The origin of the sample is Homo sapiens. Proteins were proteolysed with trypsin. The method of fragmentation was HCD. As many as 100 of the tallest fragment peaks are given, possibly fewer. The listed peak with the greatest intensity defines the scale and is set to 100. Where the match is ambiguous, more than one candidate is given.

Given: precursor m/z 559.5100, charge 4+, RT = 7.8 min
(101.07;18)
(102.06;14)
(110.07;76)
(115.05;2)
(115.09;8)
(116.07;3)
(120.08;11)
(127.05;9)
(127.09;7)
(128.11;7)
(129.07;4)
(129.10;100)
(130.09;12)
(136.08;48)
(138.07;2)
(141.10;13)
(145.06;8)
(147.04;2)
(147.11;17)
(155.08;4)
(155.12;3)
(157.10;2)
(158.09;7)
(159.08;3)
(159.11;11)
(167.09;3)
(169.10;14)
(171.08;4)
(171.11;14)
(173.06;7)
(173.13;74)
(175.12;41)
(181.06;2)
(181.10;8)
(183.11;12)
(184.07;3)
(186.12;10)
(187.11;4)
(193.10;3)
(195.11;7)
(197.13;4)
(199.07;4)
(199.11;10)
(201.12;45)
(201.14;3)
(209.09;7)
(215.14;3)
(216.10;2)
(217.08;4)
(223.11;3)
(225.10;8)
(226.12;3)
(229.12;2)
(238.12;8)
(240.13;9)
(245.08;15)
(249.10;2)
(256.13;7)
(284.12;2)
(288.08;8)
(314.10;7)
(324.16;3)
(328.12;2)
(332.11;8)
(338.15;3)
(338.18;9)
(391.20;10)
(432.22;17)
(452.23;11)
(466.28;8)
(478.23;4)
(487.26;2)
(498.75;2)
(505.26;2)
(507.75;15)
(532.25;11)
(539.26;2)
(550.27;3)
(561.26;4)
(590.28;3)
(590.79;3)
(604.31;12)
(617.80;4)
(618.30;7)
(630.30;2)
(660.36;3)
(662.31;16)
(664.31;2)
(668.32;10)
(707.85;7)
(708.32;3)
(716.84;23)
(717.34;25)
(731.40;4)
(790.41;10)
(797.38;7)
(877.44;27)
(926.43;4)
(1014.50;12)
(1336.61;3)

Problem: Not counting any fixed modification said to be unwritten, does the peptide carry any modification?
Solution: No.

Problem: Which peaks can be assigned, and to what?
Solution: y1+ +R = 175.12, y4+ +GAE = 432.22, y5+ +E = 561.26, y6+ +T = 662.31, y7+ +K = 790.41, y8+ +S = 877.44, y9+ +H = 1014.50, y9++ = 507.75, y11++ +GY = 617.80, y12++ +T = 668.32, y13++ +P = 716.84, y13+++ = 478.23, b2+ +TV = 201.12, y1-NH3+ = 158.09, y9-H2O++ = 498.75, y13-H2O++ = 707.85, y13-NH3++ = 708.32, b2-H2O+ = 183.11, b3-H2O+ = 240.13, a2+ = 173.13, internal-GA-CO = 101.07, internal-GA = 129.07, internal-VG-CO = 129.10, internal-GD-CO = 145.06, internal-VG = 157.10, internal-TG = 159.08, internal-SV-CO = 159.11, internal-SV-H2O = 169.10, internal-PT-CO = 171.11, internal-GD = 173.06, internal-PT-H2O = 181.10, internal-SV = 187.11, internal-VP = 197.13, internal-ES-H2O = 199.07, internal-PT = 199.11, internal-ES = 217.08, internal-HS = 225.10, internal-PTG-H2O = 238.12, internal-DE = 245.08, internal-PTG = 256.13, internal-GDD = 288.08, internal-DES-H2O = 314.10, internal-DES = 332.11, imm(E) = 102.06, imm(H) = 110.07, imm(Y) = 136.08, y13++ 13C = 717.34

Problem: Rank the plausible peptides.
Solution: TVGDDESVPTGYHSKTEGAER, very strong, 99%

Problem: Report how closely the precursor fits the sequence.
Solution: From the calculated m/z, 559.5095, an error of +1.0 ppm follows.

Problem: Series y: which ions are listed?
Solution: y1, y4, y5, y6, y7, y8, y9, y11, y12 and y13.